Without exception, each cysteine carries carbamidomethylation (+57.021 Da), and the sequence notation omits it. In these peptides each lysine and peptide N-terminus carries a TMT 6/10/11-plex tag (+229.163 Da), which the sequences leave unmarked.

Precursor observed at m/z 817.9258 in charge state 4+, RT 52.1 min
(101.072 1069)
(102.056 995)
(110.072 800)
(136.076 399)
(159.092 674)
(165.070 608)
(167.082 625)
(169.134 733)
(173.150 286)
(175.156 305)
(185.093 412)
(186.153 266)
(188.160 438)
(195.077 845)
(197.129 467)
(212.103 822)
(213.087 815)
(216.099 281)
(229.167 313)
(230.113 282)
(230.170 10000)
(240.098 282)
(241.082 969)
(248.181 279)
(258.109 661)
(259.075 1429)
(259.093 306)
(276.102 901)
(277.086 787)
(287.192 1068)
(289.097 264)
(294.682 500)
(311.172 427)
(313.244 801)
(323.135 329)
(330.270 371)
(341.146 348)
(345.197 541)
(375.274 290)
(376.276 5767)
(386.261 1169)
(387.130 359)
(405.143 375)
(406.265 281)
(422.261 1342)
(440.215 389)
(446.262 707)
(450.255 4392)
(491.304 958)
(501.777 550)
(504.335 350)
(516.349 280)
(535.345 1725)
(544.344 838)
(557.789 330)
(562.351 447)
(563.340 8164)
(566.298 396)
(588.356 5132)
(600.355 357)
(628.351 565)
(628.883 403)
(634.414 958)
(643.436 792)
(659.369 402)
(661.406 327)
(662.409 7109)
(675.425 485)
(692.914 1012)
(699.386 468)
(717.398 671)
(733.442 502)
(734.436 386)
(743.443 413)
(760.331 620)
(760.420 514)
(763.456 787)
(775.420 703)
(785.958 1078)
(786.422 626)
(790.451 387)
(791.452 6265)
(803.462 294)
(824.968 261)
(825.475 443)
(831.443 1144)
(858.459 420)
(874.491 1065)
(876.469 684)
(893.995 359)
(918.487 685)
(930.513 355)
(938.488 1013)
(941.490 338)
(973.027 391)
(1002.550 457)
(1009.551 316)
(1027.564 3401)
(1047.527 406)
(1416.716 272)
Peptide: GYIVEM(ox)QEEGTTDWKPVNEPDK (confidence 99%)
Chemical formula: C136[13C]12H229N30[15N]3O47S | Monoisotopic mass: 3267.6578 Da | Mass error: +5.0 ppm | Share of listed intensity explained: 78% | Bond coverage: 17 of 21 | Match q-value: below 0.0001 | Organism: Mus musculus | Precursor neutral mass: 3267.674 Da
Peaks accounted for:
101.072,immonium Q
102.056,immonium E
136.076,immonium Y
159.092,immonium W
169.134,int. PV-CO
185.093,int. PD-CO
197.129,int. PV
213.087,int. PD
230.113,int. QE-CO
230.170,cleaved tag
240.098,int. QE-H2O
241.082,int. EE-H2O
258.109,int. QE
259.075,int. EM(ox)-H2O
259.093,int. EE
276.102,int. M(ox)Q
277.086,int. EM(ox)
287.192,b1+
294.682,y3++
311.172,int. PVN
323.135,int. NEP-H2O
341.146,int. NEP
376.276,y1+
405.143,int. EM(ox)Q
422.261,a2+
440.215,int. PVNE
450.255,b2+
491.304,y2+
516.349,int. WK-CO
535.345,a3+
544.344,int. WK
563.340,b3+
588.356,y3+
634.414,a4+
659.369,int. DWK
662.409,b4+
692.914,y8++
699.386,y4-H2O+
717.398,y4+
760.420,int. TDWK
763.456,a5+
785.958,y9++
791.452,b5+
831.443,y5+
874.491,b6-CH4SO+
893.995,y11++
930.513,y6+
938.488,b6+
973.027,y13++
1002.550,b7-CH4SO+
1009.551,y7-H2O+
1027.564,y7+

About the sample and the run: In terms of species, the sample is from Mus musculus. The sample: material: skeletal muscle. Proteins were proteolysed with trypsin. What were the spectra measured on? Q Exactive HF.